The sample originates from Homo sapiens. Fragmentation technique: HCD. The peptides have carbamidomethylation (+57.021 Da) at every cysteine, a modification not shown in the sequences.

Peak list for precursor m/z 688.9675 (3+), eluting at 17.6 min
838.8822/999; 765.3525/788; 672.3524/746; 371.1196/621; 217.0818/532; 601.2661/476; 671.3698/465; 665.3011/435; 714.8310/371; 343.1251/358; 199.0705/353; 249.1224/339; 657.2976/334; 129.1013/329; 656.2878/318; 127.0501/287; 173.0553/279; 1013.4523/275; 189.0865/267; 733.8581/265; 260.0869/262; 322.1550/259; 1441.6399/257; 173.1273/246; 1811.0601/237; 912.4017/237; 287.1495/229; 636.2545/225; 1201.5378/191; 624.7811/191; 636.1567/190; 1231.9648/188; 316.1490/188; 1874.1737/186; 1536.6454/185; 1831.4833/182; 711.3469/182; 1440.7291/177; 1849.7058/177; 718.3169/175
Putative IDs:
1) GDSEFTVQSTTGHCVHM(ox)R, probability 99%
Mods: oxidation on M17 | Theoretical neutral mass: 2063.8789 Da | Precursor mass error: +0.8 ppm | Protein match: Heterogeneous nuclear ribonucleoprotein F (HNRNPF, P52597) | Location: 277-294 | Species: Homo sapiens | Observed mass: 2063.881 Da | Residues the ladder does not order: G1-D2, S9-T10, G12-H13, C14-H16, M17-R18
Matched peaks: b2 (173.06), int. ST (189.09), int. SE-H2O (199.07), int. SE (217.08), int. FT (249.12), b3 (260.09), y2 (322.16), b4-H2O (371.12), y10++ (601.27), y11-H2O++ (656.29), y11++ (665.30), y12++ (714.83), y5 (718.32), y13++ (765.35), y14++ (838.88), y7 (912.40), y8 (1013.45), y10 (1201.54)